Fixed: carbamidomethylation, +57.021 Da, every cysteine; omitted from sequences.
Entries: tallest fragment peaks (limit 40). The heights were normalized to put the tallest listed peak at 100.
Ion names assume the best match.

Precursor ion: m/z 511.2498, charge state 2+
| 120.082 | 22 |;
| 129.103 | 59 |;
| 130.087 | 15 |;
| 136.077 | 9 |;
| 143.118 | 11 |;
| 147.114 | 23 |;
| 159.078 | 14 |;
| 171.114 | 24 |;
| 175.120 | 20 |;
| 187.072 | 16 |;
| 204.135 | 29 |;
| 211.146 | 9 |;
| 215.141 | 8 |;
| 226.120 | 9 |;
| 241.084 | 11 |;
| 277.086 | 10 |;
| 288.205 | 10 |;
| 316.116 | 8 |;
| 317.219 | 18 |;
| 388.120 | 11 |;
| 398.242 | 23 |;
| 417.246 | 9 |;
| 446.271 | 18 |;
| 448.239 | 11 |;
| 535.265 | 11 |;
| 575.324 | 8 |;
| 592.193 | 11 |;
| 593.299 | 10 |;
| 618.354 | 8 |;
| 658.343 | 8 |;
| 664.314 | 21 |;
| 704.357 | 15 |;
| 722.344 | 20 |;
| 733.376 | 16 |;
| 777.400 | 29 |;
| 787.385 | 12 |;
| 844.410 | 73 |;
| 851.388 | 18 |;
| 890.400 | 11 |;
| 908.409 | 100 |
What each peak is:
  147.11 y1 +K
  204.14 y2 +G
  317.22 y3 +I
  593.30 y5 +M[+15.9949]E
  722.34 y6 +E
  851.39 y7 +E
  908.41 y8 +G
  171.11 b2 +IG
  129.10 y1-18
  130.09 y1-17
  658.34 y6-64
  787.39 y7-64
  844.41 y8-64
  890.40 y8-18
  143.12 a2
  316.12 GEE internal
Assignment: IGEEM[+15.9949]EIGK [0.99]
Mods: oxidation on M5 | Monoisotopic mass: 1020.4798 Da | Intensity explained: 57% | Cleavages seen: 7 of 8 | Observed mass: 1020.485 Da

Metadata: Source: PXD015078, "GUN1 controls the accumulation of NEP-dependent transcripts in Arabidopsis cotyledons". Sample source (organism): Arabidopsis thaliana. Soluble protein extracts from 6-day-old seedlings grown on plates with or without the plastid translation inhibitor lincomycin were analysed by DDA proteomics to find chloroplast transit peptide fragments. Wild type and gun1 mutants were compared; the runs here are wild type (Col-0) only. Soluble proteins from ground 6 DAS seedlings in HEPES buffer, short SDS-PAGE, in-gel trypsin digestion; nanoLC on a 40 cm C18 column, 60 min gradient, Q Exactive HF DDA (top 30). The sample: strain: Col-0; genotype: wild type; material: seedlings (cotyledons); treatment: lincomycin; time: 6 days after sowing; extract: soluble protein fraction. Peptides were produced with trypsin as the protease.